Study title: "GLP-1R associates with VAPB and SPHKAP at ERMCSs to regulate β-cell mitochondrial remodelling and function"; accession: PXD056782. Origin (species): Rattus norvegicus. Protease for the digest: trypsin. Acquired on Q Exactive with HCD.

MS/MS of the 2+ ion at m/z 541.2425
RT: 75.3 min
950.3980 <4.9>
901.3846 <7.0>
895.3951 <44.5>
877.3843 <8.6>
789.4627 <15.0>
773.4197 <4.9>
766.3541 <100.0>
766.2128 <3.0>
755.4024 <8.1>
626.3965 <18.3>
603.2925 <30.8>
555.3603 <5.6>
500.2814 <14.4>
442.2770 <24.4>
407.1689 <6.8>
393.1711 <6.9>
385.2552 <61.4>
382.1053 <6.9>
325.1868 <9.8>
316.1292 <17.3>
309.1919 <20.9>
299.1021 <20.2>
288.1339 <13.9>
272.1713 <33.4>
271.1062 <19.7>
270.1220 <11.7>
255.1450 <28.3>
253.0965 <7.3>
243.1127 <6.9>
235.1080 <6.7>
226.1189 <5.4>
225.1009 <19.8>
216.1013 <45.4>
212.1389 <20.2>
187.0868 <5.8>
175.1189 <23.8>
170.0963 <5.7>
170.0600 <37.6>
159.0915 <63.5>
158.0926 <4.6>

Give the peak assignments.
* 175.1189 = y1
* 272.1713 = y2
* 385.2552 = y3
* 500.2814 = y4
* 603.2925 = y5
* 766.3541 = y6
* 895.3951 = y7
* 316.1292 = b2
* 158.0926 = y1-17
* 255.1450 = y2-17
* 877.3843 = y7-18
* 288.1339 = a2
* 382.1053 = internal YCD
* 159.0915 = imm W

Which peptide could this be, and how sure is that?
WEYCDIPR (confidence 99%)

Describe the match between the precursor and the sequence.
Error +0.5 ppm vs. calculated m/z 541.2422.

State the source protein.
Plasminogen (Plg, Q01177), residues 254 to 261.

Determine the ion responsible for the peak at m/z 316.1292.
m/z 316.1292 is due to b2, that is, the first 2 residues (WE), charge 1+.

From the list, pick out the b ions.
b2.